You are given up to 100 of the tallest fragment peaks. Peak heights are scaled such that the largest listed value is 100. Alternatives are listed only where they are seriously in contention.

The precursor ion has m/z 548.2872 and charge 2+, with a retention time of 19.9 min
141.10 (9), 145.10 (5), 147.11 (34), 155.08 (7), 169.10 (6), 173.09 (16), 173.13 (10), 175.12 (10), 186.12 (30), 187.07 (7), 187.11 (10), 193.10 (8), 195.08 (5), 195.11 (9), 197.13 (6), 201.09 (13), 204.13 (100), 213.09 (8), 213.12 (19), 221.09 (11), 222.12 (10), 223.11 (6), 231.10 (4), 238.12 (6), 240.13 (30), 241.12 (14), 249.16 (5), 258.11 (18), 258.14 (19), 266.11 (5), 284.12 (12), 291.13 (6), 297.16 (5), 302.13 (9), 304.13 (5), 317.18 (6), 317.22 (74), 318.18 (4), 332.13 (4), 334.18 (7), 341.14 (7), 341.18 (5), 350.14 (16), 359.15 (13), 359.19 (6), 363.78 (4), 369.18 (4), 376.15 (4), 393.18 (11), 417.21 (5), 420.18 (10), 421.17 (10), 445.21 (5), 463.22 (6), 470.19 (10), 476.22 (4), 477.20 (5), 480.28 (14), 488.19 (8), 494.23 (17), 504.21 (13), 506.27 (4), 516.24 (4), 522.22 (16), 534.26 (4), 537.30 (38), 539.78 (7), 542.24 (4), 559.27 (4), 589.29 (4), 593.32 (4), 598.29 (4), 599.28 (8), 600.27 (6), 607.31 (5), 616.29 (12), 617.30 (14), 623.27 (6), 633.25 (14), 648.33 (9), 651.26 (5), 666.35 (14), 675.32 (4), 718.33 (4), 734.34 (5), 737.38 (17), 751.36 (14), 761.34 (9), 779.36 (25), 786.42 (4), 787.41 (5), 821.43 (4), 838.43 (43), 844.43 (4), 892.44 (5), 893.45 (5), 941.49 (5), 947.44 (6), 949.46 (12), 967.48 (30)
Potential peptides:
1. KETAEGYLGK 0.99
Modifications: none; Calculated monoisotopic mass: 1094.5608 Da; Precursor mass error: -0.9 ppm
Identified fragments: internal TA-CO 145.10, y1 147.11, internal TA-H2O 155.08, internal TA 173.09, y2-H2O 186.12, internal EG 187.07, y2-NH3 187.11, internal GY-CO 193.10, internal AE 201.09, y2 204.13, internal ET-H2O 213.09, internal GY 221.09, internal ET 231.10, b2-H2O 240.13, b2-NH3 241.12, internal AEG 258.11, b2 258.14, internal ETA-H2O 284.12, internal ETA 302.13, y3 317.22, internal EGY-H2O 332.13, internal GYL 334.18, b3-H2O 341.18, internal EGY 350.14, internal TAEG 359.15, b3 359.19, internal AEGY 421.17, internal EGYL 463.22, y4 480.28, y5 537.30, precursor-NH3 2+ 539.78, b5-NH3 542.24, b5 559.27, b6-H2O 598.29, b6 616.29, y6-H2O 648.33, y6 666.35, y7 737.38, a7 751.36, b7-H2O 761.34, b7 779.36, y8 838.43, b8 892.44, b8 isotope 893.45, b9 949.46, y9 967.48

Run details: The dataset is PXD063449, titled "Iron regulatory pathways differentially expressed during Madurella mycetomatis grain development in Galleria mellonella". Species sampled: Madurella mycetomatis. The sample was digested using trypsin. Which instrument and fragmentation? Q Exactive and HCD.